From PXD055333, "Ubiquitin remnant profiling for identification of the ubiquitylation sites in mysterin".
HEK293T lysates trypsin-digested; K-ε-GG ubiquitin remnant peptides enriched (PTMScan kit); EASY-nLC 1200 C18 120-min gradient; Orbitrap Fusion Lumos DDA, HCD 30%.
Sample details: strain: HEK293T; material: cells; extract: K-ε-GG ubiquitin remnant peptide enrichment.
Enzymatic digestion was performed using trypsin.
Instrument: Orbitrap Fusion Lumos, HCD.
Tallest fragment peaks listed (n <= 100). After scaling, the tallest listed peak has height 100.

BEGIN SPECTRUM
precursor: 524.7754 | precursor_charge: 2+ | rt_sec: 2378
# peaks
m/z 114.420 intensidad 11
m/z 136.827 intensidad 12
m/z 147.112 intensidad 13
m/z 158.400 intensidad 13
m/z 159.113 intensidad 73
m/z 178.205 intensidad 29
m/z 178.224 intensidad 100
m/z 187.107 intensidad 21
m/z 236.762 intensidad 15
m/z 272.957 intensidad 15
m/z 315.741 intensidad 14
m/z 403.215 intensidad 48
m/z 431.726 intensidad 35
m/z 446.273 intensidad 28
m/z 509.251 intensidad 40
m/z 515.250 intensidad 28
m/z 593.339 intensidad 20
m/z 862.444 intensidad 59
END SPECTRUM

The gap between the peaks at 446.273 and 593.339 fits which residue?
The spacing comes out at 147.066. That corresponds to phenylalanine (F), residue mass 147.068.

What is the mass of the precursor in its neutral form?
The expression (m/z − 1.00728) × 2 evaluates to 1047.536 Da.

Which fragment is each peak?
m/z 147.11: y1 +K
m/z 446.27: y3 +GK[GG]
m/z 593.34: y4 +F
m/z 403.22: y6^2 +PD
m/z 862.44: y7 +G
m/z 431.73: y7^2
m/z 187.11: b2 +SV
m/z 159.11: a2

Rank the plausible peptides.
SVGPDFGK[GG]K
Assignment confidence: very likely